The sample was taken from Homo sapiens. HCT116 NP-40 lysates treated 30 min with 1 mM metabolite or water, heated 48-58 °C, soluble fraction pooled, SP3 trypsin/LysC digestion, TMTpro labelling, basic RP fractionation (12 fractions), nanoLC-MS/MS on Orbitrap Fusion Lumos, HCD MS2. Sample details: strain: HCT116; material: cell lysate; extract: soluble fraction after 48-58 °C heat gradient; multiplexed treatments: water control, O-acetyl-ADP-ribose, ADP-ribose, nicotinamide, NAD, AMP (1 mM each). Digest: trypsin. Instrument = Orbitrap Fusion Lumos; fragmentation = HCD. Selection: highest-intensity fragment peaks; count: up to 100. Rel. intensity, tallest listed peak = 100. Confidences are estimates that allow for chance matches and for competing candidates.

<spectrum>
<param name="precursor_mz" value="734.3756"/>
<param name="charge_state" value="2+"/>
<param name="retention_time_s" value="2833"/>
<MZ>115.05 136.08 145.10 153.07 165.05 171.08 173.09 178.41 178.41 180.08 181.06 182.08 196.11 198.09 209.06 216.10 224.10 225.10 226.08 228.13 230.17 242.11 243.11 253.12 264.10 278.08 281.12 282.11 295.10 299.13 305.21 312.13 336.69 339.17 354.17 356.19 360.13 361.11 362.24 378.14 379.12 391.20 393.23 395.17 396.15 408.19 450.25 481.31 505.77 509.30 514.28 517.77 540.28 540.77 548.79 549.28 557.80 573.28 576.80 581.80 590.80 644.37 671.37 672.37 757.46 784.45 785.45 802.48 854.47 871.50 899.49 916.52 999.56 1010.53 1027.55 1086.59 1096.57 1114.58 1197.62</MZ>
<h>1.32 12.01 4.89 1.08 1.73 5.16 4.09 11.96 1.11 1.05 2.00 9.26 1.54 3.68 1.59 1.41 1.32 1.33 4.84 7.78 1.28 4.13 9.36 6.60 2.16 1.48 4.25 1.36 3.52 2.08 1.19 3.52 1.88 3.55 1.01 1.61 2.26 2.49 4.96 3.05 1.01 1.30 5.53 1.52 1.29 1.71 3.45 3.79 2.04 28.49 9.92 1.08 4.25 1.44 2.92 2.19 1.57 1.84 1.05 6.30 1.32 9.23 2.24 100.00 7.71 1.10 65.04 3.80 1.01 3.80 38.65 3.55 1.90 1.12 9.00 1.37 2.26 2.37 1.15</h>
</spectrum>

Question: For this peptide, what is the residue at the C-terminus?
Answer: Tyrosine (Y).

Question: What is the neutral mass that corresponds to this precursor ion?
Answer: Result 1466.737 Da; calc: (m/z − 1.00728) × 2.

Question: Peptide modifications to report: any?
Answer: Yes: a TMTpro tag on the N-terminus.

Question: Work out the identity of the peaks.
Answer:
182.08 y1 +Y
253.12 y2 +A
354.17 y3 +T
362.24 b1 +[TMTpro]-G
509.30 b2 +F
672.37 b3 +Y
785.45 b4 +L
899.49 b5 +N
1027.55 b6 +Q
1114.58 b7 +S
1010.53 b6-NH3
1096.57 b7-H2O
1197.62 b8-H2O
481.31 a2
644.37 a3
757.46 a4
871.50 a5
999.56 a6
1086.59 a7
145.10 internal-TA-CO
173.09 internal-TA
198.09 internal-QS-H2O
216.10 internal-QS
228.13 internal-LN
243.11 internal-NQ
356.19 internal-LNQ
391.20 internal-YLN
136.08 immonium Y
305.21 intact tag

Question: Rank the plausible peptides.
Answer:
1. [TMTpro]-GFYLNQSTAY (99%)